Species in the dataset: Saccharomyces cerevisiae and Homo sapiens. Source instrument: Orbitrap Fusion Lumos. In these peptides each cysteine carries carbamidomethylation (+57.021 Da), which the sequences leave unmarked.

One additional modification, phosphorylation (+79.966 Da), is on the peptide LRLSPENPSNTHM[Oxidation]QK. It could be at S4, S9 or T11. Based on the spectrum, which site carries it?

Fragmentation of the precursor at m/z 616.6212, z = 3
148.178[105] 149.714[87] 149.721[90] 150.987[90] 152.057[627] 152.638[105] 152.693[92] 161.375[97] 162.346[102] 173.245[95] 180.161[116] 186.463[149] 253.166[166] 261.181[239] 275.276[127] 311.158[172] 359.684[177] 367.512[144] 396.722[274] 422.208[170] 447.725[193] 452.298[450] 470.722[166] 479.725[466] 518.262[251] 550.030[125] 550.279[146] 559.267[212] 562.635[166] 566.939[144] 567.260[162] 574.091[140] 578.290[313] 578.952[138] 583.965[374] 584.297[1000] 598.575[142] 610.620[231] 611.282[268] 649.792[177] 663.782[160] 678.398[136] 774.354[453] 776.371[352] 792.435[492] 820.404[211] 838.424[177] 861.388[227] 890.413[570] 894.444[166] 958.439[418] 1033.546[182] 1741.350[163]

The peptide is LRLS[Phospho]PENPSNTHM[Oxidation]QK; the site is S4. With the modification on S4 there is a fit to y8^2+ at 479.725, b7 at 890.413 and y8 at 958.439; with it on S9 there is not. Take y8^2+ at 479.725, y6 at 774.354 and b7 at 890.413: this evidence fits S4 and not T11.

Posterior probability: 0.99
Annotation:
253.166  b2-17
396.722  b7-98^2+
422.208  y3
447.725  y8-64^2+
452.298  b4-98
470.722  y8-18^2+
479.725  y8^2+
550.279  b4
559.267  y4
583.965  precursor-98^3+
610.620  precursor-18^3+
649.792  y11^2+
678.398  b6-98
774.354  y6
776.371  b6
792.435  b7-98
861.388  y7
890.413  b7
894.444  y8-64
958.439  y8